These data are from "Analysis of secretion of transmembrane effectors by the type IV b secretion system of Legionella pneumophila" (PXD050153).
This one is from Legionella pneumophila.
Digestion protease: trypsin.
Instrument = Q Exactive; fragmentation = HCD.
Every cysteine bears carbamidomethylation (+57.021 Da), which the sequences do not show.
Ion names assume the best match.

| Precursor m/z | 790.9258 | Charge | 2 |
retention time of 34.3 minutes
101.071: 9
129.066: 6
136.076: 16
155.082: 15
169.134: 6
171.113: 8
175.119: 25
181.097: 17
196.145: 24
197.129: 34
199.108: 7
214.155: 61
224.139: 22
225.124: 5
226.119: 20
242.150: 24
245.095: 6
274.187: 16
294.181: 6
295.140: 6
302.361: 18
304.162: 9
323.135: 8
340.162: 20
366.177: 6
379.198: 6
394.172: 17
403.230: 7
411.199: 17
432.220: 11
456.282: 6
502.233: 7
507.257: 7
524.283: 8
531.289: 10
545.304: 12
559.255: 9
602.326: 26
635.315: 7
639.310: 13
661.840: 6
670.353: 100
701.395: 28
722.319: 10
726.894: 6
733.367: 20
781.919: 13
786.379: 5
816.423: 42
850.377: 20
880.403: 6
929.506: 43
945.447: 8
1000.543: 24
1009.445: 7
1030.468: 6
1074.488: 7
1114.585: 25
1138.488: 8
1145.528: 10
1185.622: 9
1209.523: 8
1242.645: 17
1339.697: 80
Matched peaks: 101.071 a1; 129.066 internal-GA; 155.082 internal-PG; 171.113 internal-VA; 175.119 y1; 214.155 a2; 224.139 b2-H2O; 225.124 b2-NH3; 226.119 internal-PGA; 242.150 b2; 274.187 y2; 340.162 internal-PGAN; 379.198 b4-NH3; 403.230 y3; 411.199 internal-PGANA; 524.283 internal-PGANAL; 531.289 y4; 602.326 y5; 635.315 b7-NH3; 661.840 y13-NH3++; 670.353 y13++; 701.395 y6; 726.894 y14++; 781.919 parent-H2O++; 816.423 y7; 929.506 y8; 1000.543 y9; 1114.585 y10; 1185.622 y11; 1242.645 y12; 1339.697 y13
Proposed peptides:
* QLPGANALDVAQEVR	secure
Modified residues: none
Chemical formula: C67H113N21O23
Precursor mass error: +3.3 ppm
Matched intensity: 66%
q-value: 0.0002
Specificity: one end was not made by the enzyme
Residues whose order the peaks leave open: none